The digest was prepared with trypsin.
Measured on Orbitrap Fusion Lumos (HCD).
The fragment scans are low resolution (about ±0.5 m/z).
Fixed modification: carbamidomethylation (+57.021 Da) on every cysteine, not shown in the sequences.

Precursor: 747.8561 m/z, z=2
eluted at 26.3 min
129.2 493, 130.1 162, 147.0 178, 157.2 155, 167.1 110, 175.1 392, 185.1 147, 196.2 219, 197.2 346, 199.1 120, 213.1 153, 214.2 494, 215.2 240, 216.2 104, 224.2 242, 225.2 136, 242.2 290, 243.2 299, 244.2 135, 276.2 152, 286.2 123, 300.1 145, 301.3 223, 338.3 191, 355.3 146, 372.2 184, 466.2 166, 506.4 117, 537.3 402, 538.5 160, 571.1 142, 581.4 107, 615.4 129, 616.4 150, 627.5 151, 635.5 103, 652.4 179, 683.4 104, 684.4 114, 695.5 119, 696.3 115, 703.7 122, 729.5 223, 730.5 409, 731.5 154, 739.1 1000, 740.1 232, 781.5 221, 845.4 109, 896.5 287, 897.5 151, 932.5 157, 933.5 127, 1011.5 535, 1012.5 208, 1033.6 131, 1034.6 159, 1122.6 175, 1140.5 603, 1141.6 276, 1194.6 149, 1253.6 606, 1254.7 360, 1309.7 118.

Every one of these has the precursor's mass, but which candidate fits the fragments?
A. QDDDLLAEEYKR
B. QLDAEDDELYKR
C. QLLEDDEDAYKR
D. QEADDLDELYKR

Which one? C, QLLEDDEDAYKR.

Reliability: confident, 99%
Interpreted peaks: 175.1 y1 | 537.3 y4 | 652.4 y5 | 781.5 y6 | 896.5 y7 | 1011.5 y8 | 506.4 y8 2+ | 1140.5 y9 | 571.1 y9 2+ | 1253.6 y10 | 627.5 y10 2+ | 242.2 b2 | 355.3 b3 | 157.2 y1-H2O | 286.2 y2-NH3 | 1122.6 y9-H2O | 224.2 b2-H2O | 338.3 b3-NH3 | 581.4 b5-H2O | 214.2 a2 | 466.2 y3 or b4-H2O | 739.1 precursor-H2O 2+ | 897.5 y7 isotope | 1012.5 y8 isotope | 1141.6 y9 isotope | 1254.7 y10 isotope